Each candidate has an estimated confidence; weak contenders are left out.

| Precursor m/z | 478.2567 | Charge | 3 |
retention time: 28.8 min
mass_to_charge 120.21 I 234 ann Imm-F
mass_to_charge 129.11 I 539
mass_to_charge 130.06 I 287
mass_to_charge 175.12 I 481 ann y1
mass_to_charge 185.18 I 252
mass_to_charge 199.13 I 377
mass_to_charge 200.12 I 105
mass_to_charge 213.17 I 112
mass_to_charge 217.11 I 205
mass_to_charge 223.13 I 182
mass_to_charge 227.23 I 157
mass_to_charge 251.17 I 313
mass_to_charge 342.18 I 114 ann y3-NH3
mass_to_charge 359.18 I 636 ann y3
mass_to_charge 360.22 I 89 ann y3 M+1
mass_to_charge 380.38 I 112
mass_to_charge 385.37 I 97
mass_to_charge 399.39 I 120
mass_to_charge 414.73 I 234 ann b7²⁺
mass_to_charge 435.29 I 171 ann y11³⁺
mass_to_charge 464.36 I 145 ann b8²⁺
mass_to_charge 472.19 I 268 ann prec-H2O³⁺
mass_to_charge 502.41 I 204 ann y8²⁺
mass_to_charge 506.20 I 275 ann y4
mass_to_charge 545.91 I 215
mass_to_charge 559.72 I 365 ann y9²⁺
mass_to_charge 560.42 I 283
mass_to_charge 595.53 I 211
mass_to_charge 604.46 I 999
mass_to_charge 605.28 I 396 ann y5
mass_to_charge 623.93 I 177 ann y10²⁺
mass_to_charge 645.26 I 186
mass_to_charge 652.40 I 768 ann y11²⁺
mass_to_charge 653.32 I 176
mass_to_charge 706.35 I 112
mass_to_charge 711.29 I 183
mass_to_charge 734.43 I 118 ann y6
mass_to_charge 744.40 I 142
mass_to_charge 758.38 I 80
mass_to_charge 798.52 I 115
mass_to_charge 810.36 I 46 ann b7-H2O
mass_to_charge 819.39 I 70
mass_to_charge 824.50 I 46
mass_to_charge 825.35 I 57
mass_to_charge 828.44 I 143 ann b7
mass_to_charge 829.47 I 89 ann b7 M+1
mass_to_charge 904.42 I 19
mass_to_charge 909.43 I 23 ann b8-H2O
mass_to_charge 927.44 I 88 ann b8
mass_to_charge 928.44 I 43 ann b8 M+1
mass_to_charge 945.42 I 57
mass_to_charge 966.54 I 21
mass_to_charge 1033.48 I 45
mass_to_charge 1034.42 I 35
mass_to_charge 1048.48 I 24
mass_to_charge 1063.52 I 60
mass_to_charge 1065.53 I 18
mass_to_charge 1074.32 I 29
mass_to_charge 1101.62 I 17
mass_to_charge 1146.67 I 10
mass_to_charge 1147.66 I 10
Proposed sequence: [Acetyl]-SGKDRIEVFPSR [very high]
Modified residues: acetylation on the N-terminus
Calculated monoisotopic mass: 1431.7470 Da
Share of listed intensity explained: 46%
Bond coverage: 9 of 11
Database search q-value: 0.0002
Observed mass: 1431.748 Da

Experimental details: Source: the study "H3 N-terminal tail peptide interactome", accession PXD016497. Organism(s): Xenopus laevis. The sample was digested using trypsin. Fragmentation: HCD; instrument: Orbitrap Fusion. Low-resolution MS/MS; allow 0.5 m/z on fragment masses.